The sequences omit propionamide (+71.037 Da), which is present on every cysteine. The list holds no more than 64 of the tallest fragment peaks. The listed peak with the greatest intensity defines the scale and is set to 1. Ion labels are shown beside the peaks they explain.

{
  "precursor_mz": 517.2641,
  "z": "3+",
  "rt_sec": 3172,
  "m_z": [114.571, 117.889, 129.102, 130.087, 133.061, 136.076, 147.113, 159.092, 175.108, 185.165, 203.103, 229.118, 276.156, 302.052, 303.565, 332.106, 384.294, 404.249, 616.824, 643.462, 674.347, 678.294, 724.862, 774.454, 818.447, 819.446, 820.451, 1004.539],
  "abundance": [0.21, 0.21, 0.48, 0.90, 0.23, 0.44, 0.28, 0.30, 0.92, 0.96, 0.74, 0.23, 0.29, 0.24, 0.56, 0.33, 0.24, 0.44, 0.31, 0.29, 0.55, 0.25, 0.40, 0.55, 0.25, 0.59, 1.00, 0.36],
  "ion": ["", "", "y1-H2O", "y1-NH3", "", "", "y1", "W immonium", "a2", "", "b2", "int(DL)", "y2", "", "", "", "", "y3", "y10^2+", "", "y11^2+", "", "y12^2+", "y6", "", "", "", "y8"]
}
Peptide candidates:
#1 TTDDLTEAWLKEK, probability 99%
Chemical formula: C68H108N16O25
Backbone bonds with an ion: 8 of 12
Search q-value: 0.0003
Source protein: Glia maturation factor gamma (GMFG, Q56JZ9)
Location: 125-137
Species: Bos taurus

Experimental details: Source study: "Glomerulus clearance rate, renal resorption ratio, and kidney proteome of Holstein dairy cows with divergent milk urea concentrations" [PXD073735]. This one is from Bos taurus. Experimental condition: strain: German Holstein; material: kidney cortex and medulla; medium: total mixed ration, 15% crude protein. Proteins were cut into peptides with trypsin. Tandem mass spectra were obtained on Q Exactive HF.